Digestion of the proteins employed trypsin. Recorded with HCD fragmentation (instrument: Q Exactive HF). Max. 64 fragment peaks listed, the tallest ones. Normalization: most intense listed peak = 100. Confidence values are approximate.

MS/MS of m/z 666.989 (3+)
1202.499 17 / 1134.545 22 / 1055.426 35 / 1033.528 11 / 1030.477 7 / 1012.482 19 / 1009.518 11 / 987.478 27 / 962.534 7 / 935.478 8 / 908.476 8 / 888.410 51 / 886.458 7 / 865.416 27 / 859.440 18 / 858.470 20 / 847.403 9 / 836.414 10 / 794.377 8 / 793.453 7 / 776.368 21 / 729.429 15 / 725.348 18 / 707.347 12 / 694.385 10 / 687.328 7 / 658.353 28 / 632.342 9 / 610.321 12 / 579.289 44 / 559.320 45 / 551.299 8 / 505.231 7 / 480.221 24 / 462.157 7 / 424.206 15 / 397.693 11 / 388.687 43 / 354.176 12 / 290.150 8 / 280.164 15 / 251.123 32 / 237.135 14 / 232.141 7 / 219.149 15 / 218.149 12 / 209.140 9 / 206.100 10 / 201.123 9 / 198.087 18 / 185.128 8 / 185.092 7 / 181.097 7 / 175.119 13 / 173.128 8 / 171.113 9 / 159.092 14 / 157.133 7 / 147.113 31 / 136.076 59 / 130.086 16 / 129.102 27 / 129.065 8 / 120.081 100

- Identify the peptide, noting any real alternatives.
  HVAN(+0.98)GVQSAFVYDNSYVK, probability 0.95

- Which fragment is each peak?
  147.113: y1+; 610.321: y5+; 725.348: y6+; 888.410: y7+; 987.478: y8+; 1134.545: y9+; 237.135: b2+; 480.221: b5+; 579.289: b6+; 290.150: b6++; 707.347: b7+; 354.176: b7++; 794.377: b8+; 397.693: b8++; 865.416: b9+; 1012.482: b10+; 129.102: y1-H2O+; 130.086: y1-NH3+; 776.368: b8-H2O+; 388.687: b8-H2O++; 847.403: b9-H2O+; 424.206: b9-H2O++; 209.140: a2+; 171.113: VA internal; 120.081: immonium F; 136.076: immonium Y

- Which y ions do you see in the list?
  y1, y5, y6, y7, y8 and y9.

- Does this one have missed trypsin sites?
  None were missed.

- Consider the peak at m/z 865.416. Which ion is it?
  The peak at m/z 865.416 is assigned to b9+, which represents the first 9 residues (HVANGVQSA), charge 1+.